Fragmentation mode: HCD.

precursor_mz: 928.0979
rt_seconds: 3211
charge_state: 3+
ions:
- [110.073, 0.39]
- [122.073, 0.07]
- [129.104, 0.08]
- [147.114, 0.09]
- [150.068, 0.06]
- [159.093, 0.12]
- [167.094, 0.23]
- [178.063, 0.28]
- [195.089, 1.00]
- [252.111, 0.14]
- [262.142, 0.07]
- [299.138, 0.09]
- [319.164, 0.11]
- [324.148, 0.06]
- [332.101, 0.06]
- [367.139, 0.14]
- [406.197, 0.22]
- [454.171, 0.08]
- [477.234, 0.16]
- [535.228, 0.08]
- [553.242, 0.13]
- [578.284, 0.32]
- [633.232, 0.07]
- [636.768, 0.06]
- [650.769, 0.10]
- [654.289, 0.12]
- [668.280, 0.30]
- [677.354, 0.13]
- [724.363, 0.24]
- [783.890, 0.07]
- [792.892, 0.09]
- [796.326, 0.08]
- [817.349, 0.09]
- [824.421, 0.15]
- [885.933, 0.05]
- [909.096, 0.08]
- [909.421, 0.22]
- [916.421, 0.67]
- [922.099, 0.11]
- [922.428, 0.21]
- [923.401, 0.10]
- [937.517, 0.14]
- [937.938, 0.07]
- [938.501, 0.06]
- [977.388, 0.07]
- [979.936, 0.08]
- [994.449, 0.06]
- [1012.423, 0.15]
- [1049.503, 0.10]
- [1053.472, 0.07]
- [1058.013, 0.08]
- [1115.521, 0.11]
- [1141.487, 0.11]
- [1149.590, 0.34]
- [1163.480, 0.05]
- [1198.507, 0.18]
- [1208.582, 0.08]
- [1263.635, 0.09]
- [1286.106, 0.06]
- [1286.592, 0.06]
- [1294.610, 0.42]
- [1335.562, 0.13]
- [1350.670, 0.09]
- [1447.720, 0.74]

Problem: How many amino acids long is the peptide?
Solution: The peptide has 25 residues.

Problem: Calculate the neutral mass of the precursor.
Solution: The m/z less the proton mass (1.00728), all multiplied by 3, is 2781.272 Da.

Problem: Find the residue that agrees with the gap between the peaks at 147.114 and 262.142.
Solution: A residue mass of 115.027, that of aspartate (D), matches the observed gap of 115.028.

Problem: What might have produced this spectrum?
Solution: HGDSVDQLC[Carbamidomethyl]WHPSNPDLFVTASGDK
Assignment confidence: high, 98%

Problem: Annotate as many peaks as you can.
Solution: 110.073 = imm. H | 129.104 = y1-18 | 147.114 = y1 | 159.093 = imm. W | 167.094 = a2 | 195.089 = b2 | 262.142 = y2 | 299.138 = int(PSN) | 319.164 = y3 | 324.148 = int(WH) | 406.197 = y4 | 477.234 = y5 | 578.284 = y6 | 668.280 = b11^2 | 677.354 = y7 | 724.363 = y14^2 | 783.890 = y15-18^2 | 792.892 = y15^2 | 817.349 = b14^2 | 824.421 = y8 | 885.933 = y16^2 | 922.099 = precursor-18^3 | 922.428 = precursor-17^3 | 923.401 = b16^2 | 979.936 = b17^2 | 1012.423 = b9 | 1053.472 = b18^2 | 1149.590 = y11 | 1198.507 = b10 | 1263.635 = y12 | 1294.610 = y23^2 | 1335.562 = b11 | 1350.670 = y13 | 1447.720 = y14

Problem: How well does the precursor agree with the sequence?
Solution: By calculation the m/z is 928.0890, which means an error of +9.5 ppm.

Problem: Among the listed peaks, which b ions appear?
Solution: b2, b9, b10, b11, b14, b16, b17 and b18.